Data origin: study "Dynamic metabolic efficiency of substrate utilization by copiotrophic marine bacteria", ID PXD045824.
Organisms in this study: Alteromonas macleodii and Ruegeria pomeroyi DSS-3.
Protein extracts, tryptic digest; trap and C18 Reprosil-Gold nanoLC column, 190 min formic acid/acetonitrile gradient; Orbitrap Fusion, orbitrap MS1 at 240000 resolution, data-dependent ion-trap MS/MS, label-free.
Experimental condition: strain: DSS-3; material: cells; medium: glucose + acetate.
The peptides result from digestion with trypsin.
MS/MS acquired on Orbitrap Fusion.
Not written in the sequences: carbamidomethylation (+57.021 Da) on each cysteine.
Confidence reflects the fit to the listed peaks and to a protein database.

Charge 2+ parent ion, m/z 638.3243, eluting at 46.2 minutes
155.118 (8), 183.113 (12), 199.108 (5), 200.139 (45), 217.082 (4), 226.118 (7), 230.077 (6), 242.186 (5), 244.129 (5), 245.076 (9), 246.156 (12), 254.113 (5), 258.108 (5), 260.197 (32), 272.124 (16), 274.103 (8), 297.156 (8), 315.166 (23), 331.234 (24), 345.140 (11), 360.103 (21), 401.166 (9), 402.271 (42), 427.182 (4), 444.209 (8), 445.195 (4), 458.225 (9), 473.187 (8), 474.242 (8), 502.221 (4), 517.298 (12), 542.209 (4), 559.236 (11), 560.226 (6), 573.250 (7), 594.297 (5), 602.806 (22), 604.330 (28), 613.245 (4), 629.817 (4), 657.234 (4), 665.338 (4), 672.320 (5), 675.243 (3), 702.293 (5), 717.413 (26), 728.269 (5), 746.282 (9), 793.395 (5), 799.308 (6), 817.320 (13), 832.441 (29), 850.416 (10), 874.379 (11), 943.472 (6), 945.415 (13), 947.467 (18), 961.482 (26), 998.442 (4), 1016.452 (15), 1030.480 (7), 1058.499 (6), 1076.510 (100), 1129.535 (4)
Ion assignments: 260.197 [y2 +LK]; 331.234 [y3 +A]; 402.271 [y4 +A]; 517.298 [y5 +D]; 604.330 [y6 +S]; 717.413 [y7 +L]; 832.441 [y8 +D]; 961.482 [y9 +E]; 1076.510 [y10 +D]; 602.806 [y11^2 +K]; 200.139 [b2 +AK]; 315.166 [b3 +D]; 444.209 [b4 +E]; 559.236 [b5 +D]; 672.320 [b6 +L]; 874.379 [b8 +SD]; 945.415 [b9 +A]; 1016.452 [b10 +A]; 1129.535 [b11 +L]; 242.186 [y2-H2O]; 943.472 [y9-H2O]; 1058.499 [y10-H2O]; 594.297 [y11-NH3^2]; 183.113 [b2-NH3]; 297.156 [b3-H2O]; 427.182 [b4-NH3]; 542.209 [b5-NH3]; 998.442 [b10-H2O]; 629.817 [precursor-NH3^2]; 217.082 [internal DE-CO]; 244.129 [internal KD]; 245.076 [internal DE]; 258.108 [internal DAA]; 274.103 [internal SDA]; 345.140 [internal SDAA]; 360.103 [internal DED]; 445.195 [internal EDLS]; 473.187 [internal DEDL]
Plausible peptides:
* AKDEDLSDAALK	99%
Mass error: -1.1 ppm
Explained intensity: 76%
Bond coverage: 11 of 11
From protein: Large ribosomal subunit protein bL28 (rpmB, Q5LUS9)
Position in protein: 72-83
Species: Ruegeria pomeroyi
Probable co-eluting peptide: DNTPGGATFNGAR [z=2] - 230.077 [b2]; 246.156 [y2]; 665.338 [y6]; 793.395 [y8]; 850.416 [y9]; 947.467 [y10]